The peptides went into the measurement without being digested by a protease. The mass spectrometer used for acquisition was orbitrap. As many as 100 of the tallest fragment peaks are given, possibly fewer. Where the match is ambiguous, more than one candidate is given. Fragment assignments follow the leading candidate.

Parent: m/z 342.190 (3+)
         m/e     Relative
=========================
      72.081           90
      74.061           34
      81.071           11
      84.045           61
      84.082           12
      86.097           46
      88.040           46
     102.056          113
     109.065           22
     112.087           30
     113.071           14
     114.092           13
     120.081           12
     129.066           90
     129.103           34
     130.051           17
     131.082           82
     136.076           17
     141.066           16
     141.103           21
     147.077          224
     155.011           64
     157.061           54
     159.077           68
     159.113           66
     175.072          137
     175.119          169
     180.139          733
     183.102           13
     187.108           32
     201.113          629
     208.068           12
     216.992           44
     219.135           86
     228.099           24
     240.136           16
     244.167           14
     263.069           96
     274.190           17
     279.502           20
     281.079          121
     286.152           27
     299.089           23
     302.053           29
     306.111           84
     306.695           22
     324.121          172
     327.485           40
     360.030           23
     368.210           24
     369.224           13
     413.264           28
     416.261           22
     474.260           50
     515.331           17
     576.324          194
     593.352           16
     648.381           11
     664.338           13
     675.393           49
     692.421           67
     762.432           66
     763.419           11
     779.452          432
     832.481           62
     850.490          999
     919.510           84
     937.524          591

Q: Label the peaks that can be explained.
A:
y1 +R 175.119
y2 +V 274.190
y4 +YR 593.352
y5 +V 692.421
y6 +S 779.452
y7 +A 850.490
y8 +S 937.524
b2 +SS 175.072
y3-NH3 413.264
y4-NH3 576.324
y5-NH3 675.393
y6-NH3 762.432
y7-H2O 832.481
y8-H2O 919.510
b2-H2O 157.061
b3-H2O 228.099
a2 147.077
int SA-CO 131.082
int SA-H2O 141.066
int SA 159.077
int SV-CO 159.113
int SV 187.108
immonium V 72.081
immonium R-NH3 112.087
immonium Y 136.076

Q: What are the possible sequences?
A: SSASVYRVR
Posterior probability: 0.99